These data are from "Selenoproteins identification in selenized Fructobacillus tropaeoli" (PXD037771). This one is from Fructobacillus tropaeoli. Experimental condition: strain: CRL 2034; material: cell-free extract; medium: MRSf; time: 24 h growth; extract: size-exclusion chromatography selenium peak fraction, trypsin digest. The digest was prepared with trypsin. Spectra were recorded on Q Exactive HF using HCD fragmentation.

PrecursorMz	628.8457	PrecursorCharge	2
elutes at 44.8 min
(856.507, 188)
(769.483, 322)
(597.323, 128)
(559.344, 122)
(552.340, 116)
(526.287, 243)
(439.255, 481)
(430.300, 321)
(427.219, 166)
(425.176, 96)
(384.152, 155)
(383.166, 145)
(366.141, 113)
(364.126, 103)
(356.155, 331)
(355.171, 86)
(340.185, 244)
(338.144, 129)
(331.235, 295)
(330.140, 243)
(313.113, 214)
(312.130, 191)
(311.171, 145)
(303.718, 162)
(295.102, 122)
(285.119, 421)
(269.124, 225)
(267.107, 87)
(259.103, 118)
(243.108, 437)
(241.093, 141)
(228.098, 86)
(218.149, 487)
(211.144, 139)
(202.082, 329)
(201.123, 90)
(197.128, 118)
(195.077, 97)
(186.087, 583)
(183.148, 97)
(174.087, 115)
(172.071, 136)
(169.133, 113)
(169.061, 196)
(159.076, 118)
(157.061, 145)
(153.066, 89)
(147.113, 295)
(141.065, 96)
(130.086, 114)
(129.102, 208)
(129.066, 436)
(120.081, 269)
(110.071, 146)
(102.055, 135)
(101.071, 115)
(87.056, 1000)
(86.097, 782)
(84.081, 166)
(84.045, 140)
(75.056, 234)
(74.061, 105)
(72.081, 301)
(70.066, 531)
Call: AGNSASPLEVIAK
Confidence: 99%
Runners-up: none found
Chemical formula: C54H93N15O19
Calculated monoisotopic mass: 1255.6772 Da
Error: -0.3 ppm
Share of listed intensity explained: 68%
Cleavages seen: 10 of 12
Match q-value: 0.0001
Precursor neutral mass: 1255.677 Da
Residues the ladder does not order: A1-G2, P7-L8
Matched peaks: 87.056 [immonium N] | 86.097 [immonium L/I] | 70.066 [immonium P] | 218.149 [y2] | 439.255 [int PLEV] | 243.108 [b3] | 129.066 [b2] | 202.082 [int NS] | 769.483 [y7] | 430.300 [y4] | 72.081 [immonium V] | 331.235 [y3] | 147.113 [y1] | 340.185 [int PLE] | 330.140 [b4] | 313.113 [b4-NH3] | 129.102 [y1-H2O] | 312.130 [b4-H2O] | 856.507 [y8] | 427.219 [int SPLE] | 84.081 [immonium K-NH3] | 384.152 [b5-NH3] | 383.166 [b5-H2O] | 241.093 [int GNS-H2O] | 84.045 [immonium E-H2O] | 211.144 [int PL] | 172.071 [int GN] | 102.055 [immonium E] | 559.344 [y5] | 159.076 [int SA] | 259.103 [int GNS] | 552.340 [int PLEVI] | 174.087 [int NS-CO] | 101.071 [a2] | 130.086 [y1-NH3] | 183.148 [int PL-CO] | 141.065 [int SA-H2O] | 201.123 [y2-NH3]